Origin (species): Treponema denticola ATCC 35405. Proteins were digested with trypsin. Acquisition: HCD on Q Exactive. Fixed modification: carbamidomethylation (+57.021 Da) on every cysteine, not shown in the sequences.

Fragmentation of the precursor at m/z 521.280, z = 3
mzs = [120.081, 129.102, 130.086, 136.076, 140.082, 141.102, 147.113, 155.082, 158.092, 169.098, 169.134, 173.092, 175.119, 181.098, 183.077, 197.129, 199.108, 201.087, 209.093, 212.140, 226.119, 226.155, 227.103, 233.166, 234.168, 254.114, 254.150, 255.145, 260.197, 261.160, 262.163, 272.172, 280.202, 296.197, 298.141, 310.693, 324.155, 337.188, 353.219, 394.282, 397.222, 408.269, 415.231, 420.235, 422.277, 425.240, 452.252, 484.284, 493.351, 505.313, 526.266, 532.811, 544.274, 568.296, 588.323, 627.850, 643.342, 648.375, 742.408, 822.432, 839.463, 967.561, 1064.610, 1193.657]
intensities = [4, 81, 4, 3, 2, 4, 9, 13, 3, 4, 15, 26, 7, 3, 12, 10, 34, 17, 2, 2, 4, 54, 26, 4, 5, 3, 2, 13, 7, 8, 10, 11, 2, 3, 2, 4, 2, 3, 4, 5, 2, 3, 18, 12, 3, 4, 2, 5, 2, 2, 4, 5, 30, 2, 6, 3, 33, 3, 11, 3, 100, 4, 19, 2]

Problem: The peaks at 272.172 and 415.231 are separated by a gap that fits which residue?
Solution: Between the peaks lies a gap of 143.059, matching glutamate (E) with methylation, for which the residue mass is 143.058.

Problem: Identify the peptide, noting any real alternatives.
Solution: EAAPEPKPVVEE(+14.02)PR
Confidence: 0.90

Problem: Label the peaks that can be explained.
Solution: 141.102 -> internal AP-CO; 158.092 -> y_1-NH3; 169.098 -> internal AP; 169.134 -> internal PV-CO; 173.092 -> a_2; 175.119 -> y_1; 183.077 -> b_2-H2O; 197.129 -> internal PV; 199.108 -> internal PE-CO; 201.087 -> b_2; 209.093 -> internal PE-H2O; 226.155 -> internal PK; 227.103 -> internal PE; 254.114 -> b_3-H2O; 255.145 -> y_2-NH3; 272.172 -> y_2; 296.197 -> internal PVV; 298.141 -> internal APE; 324.155 -> internal PEP; 397.222 -> y_3-H2O; 415.231 -> y_3; 420.235 -> y_7++; 422.277 -> internal PKPV; 425.240 -> internal PVVE; 452.252 -> internal PEPK; 484.284 -> y_8++; 526.266 -> y_4-H2O; 532.811 -> y_9++; 544.274 -> y_4; 568.296 -> internal PVVEE(+14.02); 588.323 -> y_10-H2O++; 643.342 -> y_5; 648.375 -> internal PEPKPV; 742.408 -> y_6; 822.432 -> y_7-NH3; 839.463 -> y_7; 967.561 -> y_8; 1064.610 -> y_9; 1193.657 -> y_10

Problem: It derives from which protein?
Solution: LysM domain protein (TDE_0018, Q73RR7), residues 50 to 63.

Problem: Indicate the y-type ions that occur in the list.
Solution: y1, y2, y3, y4, y5, y6, y7, y8, y9 and y10.

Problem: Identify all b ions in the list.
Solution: b2.

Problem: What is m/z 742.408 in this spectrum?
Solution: m/z 742.408 is identified as y_6, representing the last 6 residues (VVEEPR), charge 1+.